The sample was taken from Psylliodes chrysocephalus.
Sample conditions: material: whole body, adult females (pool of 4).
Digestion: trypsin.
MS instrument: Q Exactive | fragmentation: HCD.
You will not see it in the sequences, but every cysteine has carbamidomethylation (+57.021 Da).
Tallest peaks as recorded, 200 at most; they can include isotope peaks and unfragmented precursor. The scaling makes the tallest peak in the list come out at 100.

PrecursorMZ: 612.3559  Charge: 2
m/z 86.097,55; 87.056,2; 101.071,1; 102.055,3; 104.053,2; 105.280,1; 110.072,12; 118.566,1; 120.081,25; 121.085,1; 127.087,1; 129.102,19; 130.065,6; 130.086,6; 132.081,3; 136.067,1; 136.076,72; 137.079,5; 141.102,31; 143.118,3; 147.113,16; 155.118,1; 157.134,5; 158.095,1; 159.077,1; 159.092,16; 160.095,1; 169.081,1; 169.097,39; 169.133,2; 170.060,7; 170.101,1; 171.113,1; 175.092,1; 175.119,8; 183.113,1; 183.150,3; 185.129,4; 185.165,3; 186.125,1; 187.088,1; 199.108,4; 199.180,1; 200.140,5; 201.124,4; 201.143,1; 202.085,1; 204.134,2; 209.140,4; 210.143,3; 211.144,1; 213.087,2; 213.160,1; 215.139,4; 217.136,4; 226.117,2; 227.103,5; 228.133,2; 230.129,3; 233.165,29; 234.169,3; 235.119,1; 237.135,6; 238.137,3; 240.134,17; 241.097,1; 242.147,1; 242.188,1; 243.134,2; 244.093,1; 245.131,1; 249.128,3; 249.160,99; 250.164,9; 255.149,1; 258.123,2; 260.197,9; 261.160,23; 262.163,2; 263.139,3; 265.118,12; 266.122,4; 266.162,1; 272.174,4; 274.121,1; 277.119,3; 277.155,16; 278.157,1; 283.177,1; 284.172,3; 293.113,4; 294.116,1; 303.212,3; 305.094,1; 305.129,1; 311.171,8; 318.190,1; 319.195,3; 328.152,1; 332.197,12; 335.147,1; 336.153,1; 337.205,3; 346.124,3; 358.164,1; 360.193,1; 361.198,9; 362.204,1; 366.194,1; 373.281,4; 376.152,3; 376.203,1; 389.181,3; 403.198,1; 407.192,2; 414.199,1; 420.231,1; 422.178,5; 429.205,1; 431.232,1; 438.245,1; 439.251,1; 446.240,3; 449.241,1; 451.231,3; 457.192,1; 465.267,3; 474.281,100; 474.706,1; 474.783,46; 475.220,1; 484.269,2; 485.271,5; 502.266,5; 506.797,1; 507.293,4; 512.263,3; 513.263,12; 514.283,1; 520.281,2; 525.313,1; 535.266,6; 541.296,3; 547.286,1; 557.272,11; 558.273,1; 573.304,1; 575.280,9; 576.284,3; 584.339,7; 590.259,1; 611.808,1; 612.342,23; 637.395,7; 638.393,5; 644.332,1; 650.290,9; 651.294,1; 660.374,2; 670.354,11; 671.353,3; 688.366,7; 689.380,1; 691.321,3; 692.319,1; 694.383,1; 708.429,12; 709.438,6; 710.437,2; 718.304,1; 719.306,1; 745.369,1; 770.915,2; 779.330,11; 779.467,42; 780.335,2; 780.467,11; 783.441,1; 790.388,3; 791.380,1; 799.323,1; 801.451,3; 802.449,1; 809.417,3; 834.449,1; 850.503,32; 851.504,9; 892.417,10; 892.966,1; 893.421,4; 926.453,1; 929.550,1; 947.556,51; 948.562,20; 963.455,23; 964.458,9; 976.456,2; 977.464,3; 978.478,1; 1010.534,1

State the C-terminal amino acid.
That is lysine (K).

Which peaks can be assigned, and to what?
m/z 147.11: y1 +K
m/z 260.20: y2 +L
m/z 373.28: y3 +I
m/z 637.40: y5 +YT
m/z 708.43: y6 +A
m/z 779.47: y7 +A
m/z 850.50: y8 +A
m/z 947.56: y9 +P
m/z 474.28: y9++
m/z 277.16: b2 +YI
m/z 129.10: y1-H2O
m/z 130.09: y1-NH3
m/z 242.19: y2-H2O
m/z 929.55: y9-H2O
m/z 249.16: a2
m/z 141.10: internal PA-CO
m/z 169.10: internal PA
m/z 183.15: internal IP-CO
m/z 211.14: internal IP
m/z 215.14: internal TI
m/z 240.13: internal PAA
m/z 265.12: internal YT
m/z 311.17: internal PAAA
m/z 336.15: internal AYT
m/z 407.19: internal AAYT
m/z 449.24: internal AYTI
m/z 575.28: internal PAAAYT
m/z 86.10: imm(L/I)
m/z 136.08: imm(Y)
m/z 137.08: imm(Y) isotope
m/z 170.10: internal PA isotope
m/z 250.16: a2 isotope
m/z 266.12: internal YT isotope
m/z 278.16: b2 isotope
m/z 474.78: y9++ isotope
m/z 576.28: internal PAAAYT isotope
m/z 638.39: y5 isotope
m/z 709.44: y6 isotope
m/z 710.44: y6 2nd isotope
m/z 780.47: y7 isotope
m/z 851.50: y8 isotope
m/z 948.56: y9 isotope

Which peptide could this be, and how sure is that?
{"YIPAAAYTILK": 0.99}

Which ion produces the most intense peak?
The peak at m/z 474.281 is the ion y9++, which here means the last 9 residues (PAAAYTILK), charge 2+.